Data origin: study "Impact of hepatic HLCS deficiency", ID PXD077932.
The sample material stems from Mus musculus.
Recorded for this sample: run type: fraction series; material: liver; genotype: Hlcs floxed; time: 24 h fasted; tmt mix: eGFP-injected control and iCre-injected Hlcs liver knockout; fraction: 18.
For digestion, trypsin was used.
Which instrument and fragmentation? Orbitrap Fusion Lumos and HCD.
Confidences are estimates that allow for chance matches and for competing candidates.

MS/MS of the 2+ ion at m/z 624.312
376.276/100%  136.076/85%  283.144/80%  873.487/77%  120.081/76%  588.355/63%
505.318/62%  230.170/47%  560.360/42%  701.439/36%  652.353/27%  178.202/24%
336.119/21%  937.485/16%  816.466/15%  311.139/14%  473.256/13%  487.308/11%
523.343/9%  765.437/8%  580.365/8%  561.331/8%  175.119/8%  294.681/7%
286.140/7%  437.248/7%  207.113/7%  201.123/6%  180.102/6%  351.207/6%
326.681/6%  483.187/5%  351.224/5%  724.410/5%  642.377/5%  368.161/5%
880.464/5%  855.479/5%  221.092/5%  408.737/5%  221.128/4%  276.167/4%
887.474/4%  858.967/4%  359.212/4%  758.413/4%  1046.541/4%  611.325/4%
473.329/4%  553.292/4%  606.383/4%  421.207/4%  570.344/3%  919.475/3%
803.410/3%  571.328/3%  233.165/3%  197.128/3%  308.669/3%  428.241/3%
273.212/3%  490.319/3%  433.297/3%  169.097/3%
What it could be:
1. FYGDLM(+15.99)EK(+229.16) (confidence 99%)
Modifications: oxidation on M6 and a TMT 6/10/11-plex tag on K8
Theoretical neutral mass: 1246.6107 Da
Bond coverage: 6 of 7
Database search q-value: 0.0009
Stretches of unproven order: F1-Y2
Annotation: immonium F = 120.081 | immonium Y = 136.076 | internal YG = 221.092 | tag ion = 230.170 | a2 = 283.144 | internal GDL = 286.140 | b2 = 311.139 | internal YGD = 336.119 | b3 = 368.161 | y1 = 376.276 | b4 = 483.187 | y2-H2O = 487.308 | y2 = 505.318 | y3-CH4SO = 588.355 | y3 = 652.353 | y4-CH4SO = 701.439 | y4 = 765.437 | y5-CH4SO = 816.466 | y6-CH4SO = 873.487 | y5 = 880.464 | y6-H2O = 919.475 | y6 = 937.485